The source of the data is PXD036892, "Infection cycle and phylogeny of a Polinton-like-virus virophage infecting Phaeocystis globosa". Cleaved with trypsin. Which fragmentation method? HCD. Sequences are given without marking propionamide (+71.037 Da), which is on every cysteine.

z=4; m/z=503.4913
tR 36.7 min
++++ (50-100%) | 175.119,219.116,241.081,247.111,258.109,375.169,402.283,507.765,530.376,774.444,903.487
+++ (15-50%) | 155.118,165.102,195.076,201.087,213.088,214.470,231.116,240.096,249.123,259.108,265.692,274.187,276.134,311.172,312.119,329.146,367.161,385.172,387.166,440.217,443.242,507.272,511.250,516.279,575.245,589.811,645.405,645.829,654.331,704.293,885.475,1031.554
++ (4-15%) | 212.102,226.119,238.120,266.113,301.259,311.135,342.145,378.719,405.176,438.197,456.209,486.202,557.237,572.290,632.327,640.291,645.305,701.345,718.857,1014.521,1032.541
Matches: {"M(ox)VQEAEEFQEEDKKVR": "almost certain"}
Chemical formula: C84H135N23O32S
Explained intensity: 71%
Bond coverage: 13 of 15
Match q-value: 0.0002
Source protein: Uncharacterized protein (PANT1444_LOCUS8548, A0A7S0EII7)
Location: 558-573
Measured neutral mass: 2009.936 Da
Ions assigned:
  175.119 y1 +R
  274.187 y2 +V
  402.283 y3 +K
  530.376 y4 +K
  265.692 y4(2+)
  645.405 y5 +D
  774.444 y6 +E
  903.487 y7 +E
  1031.554 y8 +Q
  516.279 y8(2+)
  589.811 y9(2+) +F
  654.331 y10(2+) +E
  718.857 y11(2+) +E
  247.111 b2 +M(ox)V
  375.169 b3 +Q
  575.245 b5 +EA
  704.293 b6 +E
  378.719 y6-H2O(2+)
  885.475 y7-H2O
  443.242 y7-H2O(2+)
  1014.521 y8-NH3
  507.272 y8-H2O(2+)
  507.765 y8-NH3(2+)
  311.172 b3-CH4SO
  486.202 b4-H2O
  511.250 b5-CH4SO
  557.237 b5-H2O
  640.291 b6-CH4SO
  219.116 a2
  201.087 internal EA
  240.096 internal QE-H2O
  258.109 internal QE
  276.134 internal FQ
  311.135 internal QEA-H2O
  329.146 internal QEA
  387.166 internal EFQ-H2O
  405.176 internal EFQ